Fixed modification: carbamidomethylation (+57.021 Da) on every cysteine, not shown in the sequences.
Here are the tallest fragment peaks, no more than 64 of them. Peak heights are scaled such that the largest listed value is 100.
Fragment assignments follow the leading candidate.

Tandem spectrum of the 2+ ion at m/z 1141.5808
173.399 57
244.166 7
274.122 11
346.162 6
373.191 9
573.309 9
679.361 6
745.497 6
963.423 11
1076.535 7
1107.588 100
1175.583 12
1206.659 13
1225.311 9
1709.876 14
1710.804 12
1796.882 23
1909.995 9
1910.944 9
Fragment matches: 244.17 -> y2+ +PK | 1107.59 -> y9+ | 1206.66 -> y10+ +V | 1709.88 -> y14+ | 1796.88 -> y15+ +S | 1910.00 -> y16+ +L | 274.12 -> b3+ +AAM | 373.19 -> b4+ +V | 573.31 -> b6+ +LS | 963.42 -> b9+ +GDW[Dioxidation] | 1175.58 -> b11+ +LV
Top hit: AAMVLSGDW[Dioxidation]LVPFLNQTYPK (prob. 40%); else none of these (prob. 60%)

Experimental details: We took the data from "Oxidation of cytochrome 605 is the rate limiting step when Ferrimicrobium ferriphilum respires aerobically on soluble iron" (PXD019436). The sample was taken from Ferrimicrobium acidiphilum DSM 19497. Experimental condition: run type: fraction series; strain: DSM 19497; material: cells; fraction: basic reverse phase fraction 08. Digestion was done with trypsin. Run on Orbitrap Fusion, fragmented with HCD.